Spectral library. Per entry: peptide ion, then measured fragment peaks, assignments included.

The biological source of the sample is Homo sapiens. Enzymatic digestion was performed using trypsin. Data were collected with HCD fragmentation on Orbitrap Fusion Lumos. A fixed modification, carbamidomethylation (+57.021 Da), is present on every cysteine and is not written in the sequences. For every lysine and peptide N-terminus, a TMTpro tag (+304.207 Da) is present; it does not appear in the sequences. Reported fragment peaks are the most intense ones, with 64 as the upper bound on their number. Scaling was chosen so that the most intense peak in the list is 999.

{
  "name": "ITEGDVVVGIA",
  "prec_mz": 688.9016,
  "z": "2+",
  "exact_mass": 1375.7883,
  "productMz": [143.118, 157.097, 171.112, 171.149, 178.406, 178.412, 199.144, 203.139, 225.159, 230.170, 256.165, 260.160, 270.181, 276.101, 288.203, 302.098, 302.149, 315.693, 324.698, 353.209, 359.228, 390.303, 401.717, 403.146, 410.722, 418.298, 437.253, 446.259, 451.251, 460.256, 486.788, 501.335, 509.791, 519.346, 535.268, 609.321, 648.389, 705.410, 802.426, 820.437, 843.404, 891.510, 901.494, 918.504, 919.505, 958.431, 990.578, 1000.562, 1018.573, 1074.577, 1117.641, 1174.663, 1199.501, 1205.523, 1215.529, 1216.528, 1220.537, 1221.543, 1222.546],
  "ab": [99, 13, 30, 38, 103, 47, 28, 49, 11, 11, 46, 14, 22, 18, 20, 20, 21, 50, 11, 21, 15, 12, 17, 27, 77, 125, 11, 25, 10, 138, 12, 14, 47, 72, 15, 18, 65, 34, 20, 999, 71, 44, 30, 11, 936, 47, 30, 22, 387, 15, 66, 139, 17, 13, 24, 77, 46, 56, 58],
  "assignment": ["int(GI-CO)", "int(VG)", "int(GI)", "int(VV-CO)", "", "", "int(VV)", "y2", "", "", "int(VVG)", "y3", "int(VGI)", "", "", "int(EGD)", "", "", "", "", "y4", "a1", "", "int(TEGD)", "", "b1", "", "", "", "", "", "b2-H2O", "", "b2", "", "", "b3", "b4", "b5-H2O", "b5", "", "a6", "b6-H2O", "", "b6", "", "a7", "b7-H2O", "b7", "", "b8", "b9", "", "", "", "", "", "", ""]
}
How sure: 99%

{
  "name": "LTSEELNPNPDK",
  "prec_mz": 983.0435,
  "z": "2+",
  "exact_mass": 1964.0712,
  "productMz": [178.406, 178.413, 178.416, 212.102, 230.170, 232.177, 233.180, 305.214, 388.288, 390.303, 418.299, 451.320, 468.279, 519.347, 548.373, 566.347, 606.378, 663.400, 707.425, 713.358, 735.421, 760.415, 777.443, 788.411, 836.469, 856.484, 864.464, 874.496, 949.554, 951.022, 951.527, 960.536, 971.512, 974.033, 974.530, 977.548, 988.539, 1046.571, 1063.596, 1073.578, 1091.591, 1101.622, 1188.641, 1230.667, 1274.690, 1285.662, 1302.688, 1359.710, 1446.742, 1514.762, 1532.785, 1547.783, 1660.873, 1735.920, 1786.918, 1787.917, 1790.926, 1802.946, 1803.945, 1804.943, 1807.955, 1808.957, 1809.957, 1822.010],
  "ab": [785, 209, 34, 40, 172, 35, 61, 145, 88, 99, 317, 523, 36, 140, 29, 37, 83, 873, 40, 34, 229, 42, 80, 41, 93, 39, 516, 999, 59, 52, 216, 43, 61, 119, 216, 463, 217, 39, 135, 48, 913, 85, 49, 65, 36, 45, 271, 35, 48, 105, 30, 72, 41, 43, 42, 52, 53, 57, 155, 226, 145, 181, 238, 64],
  "assignment": ["", "", "", "int(NP)", "", "", "", "whole tag", "", "a1", "b1", "y1", "", "b2", "", "y2", "b3", "y3", "a4", "", "b4", "y4-NH3", "y4", "", "a5", "y5-H2O", "b5", "y5", "a6", "", "", "", "y6-NH3", "parent-H2O++", "parent-NH3++", "b6", "y6", "", "a7", "b7-H2O", "b7", "y7", "b8", "y8", "a9", "b9-NH3", "b9", "y9", "y10", "b11", "", "y11", "", "", "", "", "", "", "", "", "", "", "", ""]
}
How sure: 99%

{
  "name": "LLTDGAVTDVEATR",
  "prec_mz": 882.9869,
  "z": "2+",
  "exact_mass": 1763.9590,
  "productMz": [156.077, 175.119, 178.404, 178.411, 226.118, 230.170, 233.180, 305.214, 347.204, 390.303, 418.299, 420.240, 451.320, 476.246, 490.295, 522.357, 531.383, 556.857, 566.347, 575.314, 583.305, 593.825, 635.443, 636.446, 704.407, 708.421, 741.882, 747.457, 785.397, 785.901, 787.435, 821.420, 832.468, 860.411, 873.981, 875.517, 876.804, 929.742, 974.583, 1006.493, 1006.593, 1018.516, 1085.521, 1133.542, 1190.661, 1234.591, 1237.138, 1242.646, 1243.144, 1243.641, 1347.673, 1460.759, 1482.752, 1532.786, 1586.804, 1589.819, 1591.828, 1602.832, 1603.833, 1604.828, 1607.838, 1608.844, 1609.846, 1641.821],
  "ab": [54, 80, 433, 999, 55, 194, 59, 170, 90, 81, 247, 60, 195, 49, 91, 85, 122, 46, 74, 379, 72, 67, 54, 65, 49, 67, 95, 181, 43, 80, 52, 76, 46, 153, 147, 109, 43, 76, 82, 87, 73, 604, 65, 90, 113, 167, 71, 49, 114, 214, 236, 73, 54, 52, 77, 48, 73, 135, 363, 466, 241, 352, 495, 48],
  "assignment": ["", "y1", "", "", "", "", "", "whole tag", "y3", "a1", "b1", "", "", "y4", "", "", "b2", "", "", "y5", "", "", "", "", "", "", "", "b4", "", "", "", "", "", "", "parent-H2O++", "b6", "", "", "b7", "", "", "y10", "", "y11", "b9", "y12", "", "", "", "", "y13", "", "", "", "", "", "", "", "", "", "", "", "", ""]
}
How sure: 99%